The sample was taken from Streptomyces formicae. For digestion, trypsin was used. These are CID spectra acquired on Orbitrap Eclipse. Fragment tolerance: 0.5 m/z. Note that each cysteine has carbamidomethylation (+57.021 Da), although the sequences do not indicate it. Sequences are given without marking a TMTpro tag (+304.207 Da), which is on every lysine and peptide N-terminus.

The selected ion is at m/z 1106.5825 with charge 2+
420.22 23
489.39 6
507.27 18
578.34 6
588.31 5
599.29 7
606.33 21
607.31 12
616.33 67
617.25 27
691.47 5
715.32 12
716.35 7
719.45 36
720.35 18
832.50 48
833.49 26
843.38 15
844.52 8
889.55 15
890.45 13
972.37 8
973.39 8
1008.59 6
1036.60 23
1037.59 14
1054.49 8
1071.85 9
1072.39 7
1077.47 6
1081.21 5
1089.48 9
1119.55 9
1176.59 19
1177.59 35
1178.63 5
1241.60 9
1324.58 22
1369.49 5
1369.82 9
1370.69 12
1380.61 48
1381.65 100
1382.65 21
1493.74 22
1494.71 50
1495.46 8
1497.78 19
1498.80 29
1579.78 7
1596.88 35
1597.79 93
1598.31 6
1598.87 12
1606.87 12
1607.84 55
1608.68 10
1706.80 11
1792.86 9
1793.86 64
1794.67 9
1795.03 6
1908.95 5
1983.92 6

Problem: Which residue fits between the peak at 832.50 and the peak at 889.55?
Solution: The interval measures 57.05 and matches glycine (G), residue mass 57.02.

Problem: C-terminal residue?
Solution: That is arginine (R).

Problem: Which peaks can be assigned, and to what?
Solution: 616.33 y6, 715.32 y7 +V, 843.38 y8 +Q, 972.37 y9 +E, 1119.55 y10 +F, 1176.59 y11 +G, 1380.61 y13 +GF, 1493.74 y14 +L, 1606.87 y15 +L, 1792.86 y17 +SV, 420.22 b1 +D, 507.27 b2 +S, 606.33 b3 +V, 719.45 b4 +L, 832.50 b5 +L, 889.55 b6 +G, 1036.60 b7 +F, 1369.82 b10 +GFE, 1497.78 b11 +Q, 1596.88 b12 +V, 1908.95 b16, 599.29 y6-17, 489.39 b2-18, 588.31 b3-18, 1579.78 b12-17, 578.34 a3, 691.47 a4, 1008.59 a7, 617.25 y6 isotope, 720.35 b4 isotope, 833.49 b5 isotope, 844.52 y8 isotope, 1037.59 b7 isotope

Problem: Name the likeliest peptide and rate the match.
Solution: DSVLLGFGFEQVPGSAER
Probability: 0.99